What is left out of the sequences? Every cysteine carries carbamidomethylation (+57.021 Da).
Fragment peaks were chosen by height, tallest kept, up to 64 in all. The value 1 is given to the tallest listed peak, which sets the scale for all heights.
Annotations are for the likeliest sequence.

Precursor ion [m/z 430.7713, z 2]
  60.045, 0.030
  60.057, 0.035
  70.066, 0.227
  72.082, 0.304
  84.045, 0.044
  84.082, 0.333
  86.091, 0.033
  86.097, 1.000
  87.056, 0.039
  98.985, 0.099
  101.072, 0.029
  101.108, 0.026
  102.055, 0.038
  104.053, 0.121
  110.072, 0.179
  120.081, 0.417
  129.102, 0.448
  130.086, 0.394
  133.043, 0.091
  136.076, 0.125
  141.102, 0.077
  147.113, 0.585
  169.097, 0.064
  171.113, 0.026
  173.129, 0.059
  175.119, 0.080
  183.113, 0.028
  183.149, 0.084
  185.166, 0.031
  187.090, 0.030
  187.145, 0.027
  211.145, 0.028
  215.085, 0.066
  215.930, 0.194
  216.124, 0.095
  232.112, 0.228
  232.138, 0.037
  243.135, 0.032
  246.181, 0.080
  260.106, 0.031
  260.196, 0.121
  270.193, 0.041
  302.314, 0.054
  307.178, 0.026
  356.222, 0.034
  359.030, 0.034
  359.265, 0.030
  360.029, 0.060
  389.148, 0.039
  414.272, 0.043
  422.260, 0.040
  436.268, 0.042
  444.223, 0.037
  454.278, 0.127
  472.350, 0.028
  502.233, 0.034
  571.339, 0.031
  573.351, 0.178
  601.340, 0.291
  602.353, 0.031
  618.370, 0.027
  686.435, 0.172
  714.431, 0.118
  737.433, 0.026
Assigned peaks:
ion	m/z
S immonium	60.05
P immonium	70.07
K-NH3 immonium	84.08
L/I immonium	86.10
K immonium	101.11
F immonium	120.08
y1-H2O+	129.10
y1-NH3+	130.09
y1+	147.11
internal LP-CO	183.15
internal LP	211.15
y2+	260.20
b2+	270.19
parent-NH3++	422.26
b4-H2O+	436.27
b4+	454.28
a5+	573.35
b5+	601.34
a6+	686.44
b6+	714.43
Proposed peptides:
#1 RLPSFLK (0.90)
Explained intensity: 62%; Bonds covered: 4 of 6

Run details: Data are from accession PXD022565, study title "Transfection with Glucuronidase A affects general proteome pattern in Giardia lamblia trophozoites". Origin (species): Giardia duodenalis assemblage B. Sample details: strain: WBC6; material: trophozoites; genotype: wild type (untransfected); medium: modified TYI-S-33. Digestion: trypsin. Instrument = Q Exactive HF; fragmentation = HCD.